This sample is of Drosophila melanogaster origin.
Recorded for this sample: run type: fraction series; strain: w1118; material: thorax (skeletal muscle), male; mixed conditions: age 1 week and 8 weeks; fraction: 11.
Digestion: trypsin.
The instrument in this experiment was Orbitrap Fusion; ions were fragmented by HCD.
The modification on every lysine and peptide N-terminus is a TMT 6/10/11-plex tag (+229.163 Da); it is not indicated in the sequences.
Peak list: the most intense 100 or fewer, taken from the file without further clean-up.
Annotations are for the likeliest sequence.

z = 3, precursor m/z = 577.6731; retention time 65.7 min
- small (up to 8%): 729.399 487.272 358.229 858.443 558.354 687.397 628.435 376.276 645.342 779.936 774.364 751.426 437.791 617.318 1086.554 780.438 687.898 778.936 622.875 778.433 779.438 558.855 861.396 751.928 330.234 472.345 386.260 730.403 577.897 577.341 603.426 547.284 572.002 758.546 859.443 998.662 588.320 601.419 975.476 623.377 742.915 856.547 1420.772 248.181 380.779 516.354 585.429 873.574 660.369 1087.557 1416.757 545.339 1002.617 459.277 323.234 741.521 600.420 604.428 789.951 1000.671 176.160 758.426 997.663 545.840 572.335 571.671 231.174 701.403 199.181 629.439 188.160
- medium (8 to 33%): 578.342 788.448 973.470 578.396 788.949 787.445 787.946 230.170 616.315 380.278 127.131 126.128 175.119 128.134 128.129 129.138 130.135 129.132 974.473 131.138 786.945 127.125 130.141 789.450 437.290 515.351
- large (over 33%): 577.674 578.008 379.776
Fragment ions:
175.119 → y1 +R
323.234 → y3^2 +IK
758.546 → y4 +L
379.776 → y4^2
873.574 → y5 +D
437.290 → y5^2
1002.617 → y6 +E
558.354 → y7^2 +L
622.875 → y8^2 +E
687.397 → y9^2 +E
358.229 → b1 +Q
487.272 → b2 +E
616.315 → b3 +E
729.399 → b4 +L
858.443 → b5 +E
973.470 → b6 +D
1086.554 → b7 +L
515.351 → y2-NH3
628.435 → y3-NH3
741.521 → y4-NH3
856.547 → y5-NH3
330.234 → a1
459.277 → a2
588.320 → a3
701.403 → a4
571.671 → precursor-H2O^3
572.002 → precursor-NH3^3
577.674 → precursor^3
230.170 → whole tag
126.128 → tag reporter
127.125 → tag reporter
127.131 → tag reporter
128.129 → tag reporter
128.134 → tag reporter
129.132 → tag reporter
129.138 → tag reporter
130.135 → tag reporter
130.141 → tag reporter
131.138 → tag reporter
231.174 → whole tag 13C
380.278 → y4^2 13C
380.779 → y4^2 13C2
437.791 → y5^2 13C
516.354 → y2-NH3 13C
558.855 → y7^2 13C
572.335 → precursor-NH3^3 13C
578.008 → precursor^3 13C
578.342 → precursor^3 13C2
617.318 → b3 13C
623.377 → y8^2 13C
629.439 → y3-NH3 13C
687.898 → y9^2 13C
730.403 → b4 13C
859.443 → b5 13C
974.473 → b6 13C
975.476 → b6 13C2
1087.557 → b7 13C
Peptide matches:
- QEELEDLIKR: almost certain, 99%
Modifications: only the fixed ones
Molecular formula: C70[13C]8H133N17[15N]2O24
Theoretical neutral mass: 1729.9980 Da
Explained intensity: 74%
Source protein: Paramyosin, short form (Prm, P35416)
Location: 134-143
Taxon: Drosophila melanogaster
Precursor neutral mass: 1729.997 Da
Residues whose order the peaks leave open: I8-K9